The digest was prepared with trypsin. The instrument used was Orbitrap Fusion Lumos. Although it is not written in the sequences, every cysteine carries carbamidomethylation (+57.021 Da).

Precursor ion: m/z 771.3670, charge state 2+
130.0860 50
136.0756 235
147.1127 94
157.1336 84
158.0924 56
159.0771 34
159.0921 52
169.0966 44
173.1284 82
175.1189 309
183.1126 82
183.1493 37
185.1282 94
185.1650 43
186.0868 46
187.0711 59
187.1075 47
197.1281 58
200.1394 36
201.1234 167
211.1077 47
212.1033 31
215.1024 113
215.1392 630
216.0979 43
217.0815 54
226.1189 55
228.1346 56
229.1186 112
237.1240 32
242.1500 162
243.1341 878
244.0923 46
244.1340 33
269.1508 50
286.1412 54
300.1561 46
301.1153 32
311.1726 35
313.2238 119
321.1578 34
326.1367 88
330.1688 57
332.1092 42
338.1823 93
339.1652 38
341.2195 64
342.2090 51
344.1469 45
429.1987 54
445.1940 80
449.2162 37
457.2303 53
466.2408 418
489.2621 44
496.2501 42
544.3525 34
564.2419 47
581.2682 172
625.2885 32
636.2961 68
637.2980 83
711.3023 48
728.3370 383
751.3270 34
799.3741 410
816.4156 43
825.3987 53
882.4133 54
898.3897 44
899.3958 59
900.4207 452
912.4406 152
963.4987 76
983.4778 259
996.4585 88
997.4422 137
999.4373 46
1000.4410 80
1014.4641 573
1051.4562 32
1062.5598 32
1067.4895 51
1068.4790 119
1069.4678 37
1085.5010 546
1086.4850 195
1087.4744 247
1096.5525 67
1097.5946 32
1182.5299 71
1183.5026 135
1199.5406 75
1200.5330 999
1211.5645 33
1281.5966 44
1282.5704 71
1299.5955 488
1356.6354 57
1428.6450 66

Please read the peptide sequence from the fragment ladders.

The 2+ precursor ion, m/z 771.3670, has neutral mass 1540.719 Da.

The y ions, taken from the C-terminus, build up from water plus a proton (19.018):
y1 175.1189: +156.1011 = R
y2 338.1823: +163.0634 = Y
y3 466.2408: +128.0585 = Q
y4 581.2682: +115.0274 = D
y5 728.3370: +147.0688 = F
y6 799.3741: +71.0371 = A
y7 900.4207: +101.0466 = T
y8 1014.4641: +114.0434 = N
y9 1085.5010: +71.0369 = A
y10 1200.5330: +115.0320 = D
y11 1299.5955: +99.0625 = V
y12 1428.6450: +129.0495 = E
From the final y ion to the whole peptide (MH+): 113.08 = L/I

Start at 1.007 (a proton) and follow the b series from the N-terminus:
b2 243.1341: +242.1268 = a gap that may be E + L/I, or K + N (this step gives no order)
b4 457.2303: +214.0962 = a gap that may be D + V (this step gives no order)

For the matched peptide, LEVDANTAFDQYR, the calculated mass is 1540.716 Da. Telling L from I takes more than these masses.

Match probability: 99%
Peaks accounted for:
mz,ion
136.0756,immonium Y
158.0924,y1-17
159.0771,int DA-28
175.1189,y1
186.0868,int AN
187.0711,int DA
187.1075,int VD-28
201.1234,int EV-28
211.1077,int EV-18
215.1024,int VD
215.1392,a2
216.0979,int NT
229.1186,int EV
243.1341,b2
244.0923,int DQ
286.1412,int VDA
301.1153,int DAN
321.1578,y2-17
326.1367,int EVD-18
338.1823,y2
344.1469,int EVD
449.2162,y3-17
457.2303,b4
466.2408,y3
564.2419,y4-17
581.2682,y4
625.2885,b6-17
728.3370,y5
799.3741,y6
882.4133,y7-18
900.4207,y7
996.4585,y8-18
997.4422,y8-17
1014.4641,y8
1067.4895,y9-18
1068.4790,y9-17
1085.5010,y9
1183.5026,y10-17
1200.5330,y10
1281.5966,y11-18
1282.5704,y11-17
1299.5955,y11
1428.6450,y12